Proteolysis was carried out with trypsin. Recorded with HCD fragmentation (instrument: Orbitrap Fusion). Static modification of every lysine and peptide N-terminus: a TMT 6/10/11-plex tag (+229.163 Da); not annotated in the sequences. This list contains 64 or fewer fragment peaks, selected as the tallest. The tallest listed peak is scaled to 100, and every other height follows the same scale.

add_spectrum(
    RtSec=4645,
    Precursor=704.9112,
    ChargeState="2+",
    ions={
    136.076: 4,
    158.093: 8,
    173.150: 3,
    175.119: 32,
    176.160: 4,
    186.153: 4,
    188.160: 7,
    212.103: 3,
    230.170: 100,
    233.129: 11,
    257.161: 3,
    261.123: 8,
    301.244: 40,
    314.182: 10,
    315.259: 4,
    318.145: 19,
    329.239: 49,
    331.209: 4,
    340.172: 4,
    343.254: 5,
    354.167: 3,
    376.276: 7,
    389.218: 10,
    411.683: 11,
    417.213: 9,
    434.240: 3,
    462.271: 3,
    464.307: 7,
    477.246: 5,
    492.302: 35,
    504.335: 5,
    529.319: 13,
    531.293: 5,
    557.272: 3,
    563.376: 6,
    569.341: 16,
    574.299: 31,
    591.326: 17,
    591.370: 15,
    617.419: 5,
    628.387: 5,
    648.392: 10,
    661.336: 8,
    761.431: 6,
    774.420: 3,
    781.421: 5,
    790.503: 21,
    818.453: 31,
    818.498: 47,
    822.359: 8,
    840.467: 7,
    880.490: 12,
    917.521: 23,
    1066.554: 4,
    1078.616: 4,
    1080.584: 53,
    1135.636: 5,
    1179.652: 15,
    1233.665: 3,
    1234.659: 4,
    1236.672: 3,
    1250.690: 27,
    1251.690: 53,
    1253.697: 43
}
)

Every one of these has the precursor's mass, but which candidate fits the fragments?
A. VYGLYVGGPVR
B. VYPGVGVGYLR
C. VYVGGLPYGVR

C

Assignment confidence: 99%
Explained peaks: y1 (175.119), y3 (331.209), y5 (591.326), y7 (761.431), y8 (818.453), y9 (917.521), y10 (1080.584), b1 (329.239), b2 (492.302), b3 (591.370), b4 (648.392), b6 (818.498), b8 (1078.616), b9 (1135.636), y1-17 (158.093), y2-17 (257.161), y3-17 (314.182), y4-17 (477.246), y5-17 (574.299), a1 (301.244), a2 (464.307), a3 (563.376), a6 (790.503), internal PY-28 (233.129), internal PY (261.123), internal PYG (318.145), internal PYGV (417.213), Imm-Y (136.076), cleaved tag (230.170)